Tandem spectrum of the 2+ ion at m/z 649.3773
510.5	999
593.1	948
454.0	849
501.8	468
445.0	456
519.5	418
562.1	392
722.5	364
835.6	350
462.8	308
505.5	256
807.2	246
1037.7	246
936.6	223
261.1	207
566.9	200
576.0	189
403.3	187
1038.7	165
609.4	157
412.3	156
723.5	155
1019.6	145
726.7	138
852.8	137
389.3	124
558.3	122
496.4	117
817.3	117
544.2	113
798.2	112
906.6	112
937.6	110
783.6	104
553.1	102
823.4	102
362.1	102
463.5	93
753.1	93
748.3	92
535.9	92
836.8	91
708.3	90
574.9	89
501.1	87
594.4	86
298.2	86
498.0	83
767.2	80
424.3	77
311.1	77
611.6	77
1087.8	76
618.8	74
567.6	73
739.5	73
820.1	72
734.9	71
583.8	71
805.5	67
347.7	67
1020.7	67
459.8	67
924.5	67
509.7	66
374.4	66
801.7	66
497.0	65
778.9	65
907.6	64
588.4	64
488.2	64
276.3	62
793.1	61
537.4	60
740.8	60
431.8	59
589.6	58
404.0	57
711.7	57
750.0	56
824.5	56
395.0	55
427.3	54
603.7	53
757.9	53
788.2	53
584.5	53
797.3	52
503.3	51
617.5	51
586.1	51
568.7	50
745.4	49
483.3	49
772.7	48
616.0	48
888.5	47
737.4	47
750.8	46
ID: IPGRLGQLTTIE [0.99]
Formula: C57H100N16O18; Precursor error: -0.1 ppm; Intensity explained: 28%; Cleavages seen: 9 of 11; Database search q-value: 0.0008; From protein: Zinc finger chaperone zpr1 (zpr1, O13724); Location: 121-132; Organism: Schizosaccharomyces pombe; Precursor neutral mass: 1296.740 Da; Order taken from the database: G3-R4, I11-E12
Peak identities:
261.1 y2
362.1 y3
424.3 b4
463.5 y4
519.5 b5-H2O or b10++
537.4 b5
593.1 y11++
594.4 b6
722.5 b7
723.5 b7 isotope
835.6 b8
836.8 b8 isotope
936.6 b9
937.6 b9 isotope
1019.6 b10-H2O
1037.7 b10
1038.7 b10 isotope
1087.8 y10

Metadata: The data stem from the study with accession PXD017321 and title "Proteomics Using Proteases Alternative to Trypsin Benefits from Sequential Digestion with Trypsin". Sample species: Schizosaccharomyces pombe OY26. Conditions of this sample: strain: oy26; material: whole cell lysate; extract: in-gel digest with GluC. The digestion used Glu-C. Fragmentation by CID; spectra measured on LTQ Orbitrap Elite. Fragment tolerance: 0.5 m/z.